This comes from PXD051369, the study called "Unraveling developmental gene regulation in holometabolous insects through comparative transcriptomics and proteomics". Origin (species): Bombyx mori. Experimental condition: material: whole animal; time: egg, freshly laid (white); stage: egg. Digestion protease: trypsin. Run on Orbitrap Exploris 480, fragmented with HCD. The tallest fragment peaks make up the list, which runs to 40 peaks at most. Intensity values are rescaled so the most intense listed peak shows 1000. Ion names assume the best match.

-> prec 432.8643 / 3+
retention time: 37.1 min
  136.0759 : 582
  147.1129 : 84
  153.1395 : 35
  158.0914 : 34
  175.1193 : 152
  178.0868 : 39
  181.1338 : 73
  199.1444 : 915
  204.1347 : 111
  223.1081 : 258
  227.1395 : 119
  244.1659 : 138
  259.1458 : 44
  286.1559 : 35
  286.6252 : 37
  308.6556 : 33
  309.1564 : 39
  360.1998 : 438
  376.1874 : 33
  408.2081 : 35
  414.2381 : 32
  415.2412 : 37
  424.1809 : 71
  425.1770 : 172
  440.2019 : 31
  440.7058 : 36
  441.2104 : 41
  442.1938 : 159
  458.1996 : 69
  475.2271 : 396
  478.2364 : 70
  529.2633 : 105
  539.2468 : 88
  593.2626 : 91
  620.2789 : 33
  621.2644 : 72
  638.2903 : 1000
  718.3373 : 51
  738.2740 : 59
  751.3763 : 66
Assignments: y1 +K = 147.11 | y2 +P = 244.17 | y4 +SM(ox) = 478.24 | y5 +D = 593.26 | y2-NH3 = 227.14 | y4-CH4SO = 414.24 | y5-CH4SO = 529.26 | b4-H2O = 442.19 | b5-H2O = 539.25
Likeliest peptide: ESKDPFDSM(ox)PK
Match confidence: 90%
Calculated mass: 1295.5704 Da; Matched intensity: 15%; Backbone bonds with an ion: 4 of 10; Neutral mass: 1295.571 Da